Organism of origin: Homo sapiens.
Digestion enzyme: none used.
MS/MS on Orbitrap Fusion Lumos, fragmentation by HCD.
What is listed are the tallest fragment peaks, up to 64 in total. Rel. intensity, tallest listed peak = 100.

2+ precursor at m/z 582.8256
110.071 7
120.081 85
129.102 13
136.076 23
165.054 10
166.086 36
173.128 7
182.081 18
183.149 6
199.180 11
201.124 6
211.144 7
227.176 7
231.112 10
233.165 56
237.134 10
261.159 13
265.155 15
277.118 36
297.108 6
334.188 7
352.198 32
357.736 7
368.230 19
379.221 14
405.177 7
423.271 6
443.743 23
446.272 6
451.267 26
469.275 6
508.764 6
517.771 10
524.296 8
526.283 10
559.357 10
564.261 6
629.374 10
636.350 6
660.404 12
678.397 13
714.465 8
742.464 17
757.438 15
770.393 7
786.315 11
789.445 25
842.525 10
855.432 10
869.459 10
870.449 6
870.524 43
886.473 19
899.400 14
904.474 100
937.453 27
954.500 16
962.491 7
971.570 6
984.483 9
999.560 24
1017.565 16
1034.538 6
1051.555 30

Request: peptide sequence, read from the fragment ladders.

The precursor's neutral mass is 1163.637 Da, given m/z 582.8256 and charge 2+.

y ladder, read from the C-terminal end, beginning with water plus a proton (19.018):
y1 166.086: +147.068 = F
y? 855.432: +689.346 = residues left unassigned
y? 954.500: +99.068 = V
y? 1051.555: +97.055 = P
MH+ - last y ion: 113.09 = L/I

b series, read from the N-terminus, beginning at a proton (1.007):
b2 211.144: +210.137 = a gap, perhaps L/I + P
b? 629.374: +418.230 = residues left unassigned
b? 742.464: +113.090 = L/I
b? 870.524: +128.060 = Q
b? 999.560: +129.036 = E
Last b -> MH+ - H2O (whole peptide): 147.07 = F

Across the two ladders, b 629.374 to the complement of y 855.432: 319.15 = a gap, perhaps R + Y

These singly charged ions give only part of the sequence: LPV[gap 319.15]LQEF. L = Leu or Ile.

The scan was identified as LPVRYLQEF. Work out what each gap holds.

- RY: calculated 319.164, observed 319.15
The whole peptide comes to 1163.634 Da, against 1163.637 measured.

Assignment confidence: secure, 99%
What each peak is:
120.081 immonium F
136.076 immonium Y
166.086 y1
183.149 a2
211.144 b2
277.118 y2-H2O
405.177 y3-H2O
517.771 y8-NH3++
526.283 y8++
629.374 b5
714.465 a6
742.464 b6
757.438 internal PVRYLQ
842.525 a7
855.432 y6
870.524 b7
954.500 y7
971.570 a8
999.560 b8
1034.538 y8-NH3
1051.555 y8